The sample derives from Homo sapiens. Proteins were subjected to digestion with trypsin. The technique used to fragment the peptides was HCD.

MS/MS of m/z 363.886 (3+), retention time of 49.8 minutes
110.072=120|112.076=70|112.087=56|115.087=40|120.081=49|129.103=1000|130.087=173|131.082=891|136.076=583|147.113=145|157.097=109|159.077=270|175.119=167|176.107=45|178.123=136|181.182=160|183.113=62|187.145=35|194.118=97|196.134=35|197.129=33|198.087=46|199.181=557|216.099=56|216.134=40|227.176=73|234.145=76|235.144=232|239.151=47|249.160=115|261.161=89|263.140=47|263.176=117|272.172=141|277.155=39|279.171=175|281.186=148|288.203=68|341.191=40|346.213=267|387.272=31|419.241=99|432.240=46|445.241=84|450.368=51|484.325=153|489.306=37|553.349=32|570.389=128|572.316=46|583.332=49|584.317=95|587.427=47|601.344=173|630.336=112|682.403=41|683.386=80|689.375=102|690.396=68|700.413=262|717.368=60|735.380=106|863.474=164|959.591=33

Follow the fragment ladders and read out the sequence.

The neutral mass of the precursor (m/z 363.886, 3+) is 1088.636 Da.

y series | from C-terminus | start H2O + H+ (19.018):
y1 147.113: +128.095 = K
y2 234.145: +87.032 = S
y4 445.241: +211.096 = a gap that may be N + P (this step gives no order)
y5 601.344: +156.103 = R
y6 700.413: +99.069 = V
y7 863.474: +163.061 = Y
MH+ - last y ion: 226.17 = a gap consistent with L/I + L/I

Series: b; read from: N-terminus; start: a proton (1.007):
b2 227.176: +226.169 = a gap consistent with L/I + L/I
b4 489.306: +262.130 = a gap that may be V + Y (this step gives no order)

These steps get as far as (226.169 Da)YVR(211.096 Da)SK, leaving the gaps open.

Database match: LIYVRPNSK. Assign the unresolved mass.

LI accounts for the 226.169 gap (calc. 226.168).
PN accounts for the 211.096 gap (calc. 211.096).
The peptide's calculated mass is 1088.634 Da.

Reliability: very high, 99%
Fragment assignments: [(147.113, "y1"), (234.145, "y2"), (445.241, "y4"), (601.344, "y5"), (700.413, "y6"), (863.474, "y7"), (432.240, "y7++"), (227.176, "b2"), (489.306, "b4"), (129.103, "y1-H2O"), (130.087, "y1-NH3"), (216.134, "y2-H2O"), (583.332, "y5-H2O"), (584.317, "y5-NH3"), (682.403, "y6-H2O"), (683.386, "y6-NH3"), (199.181, "a2"), (419.241, "int YVR"), (112.087, "imm. R-NH3"), (136.076, "imm. Y")]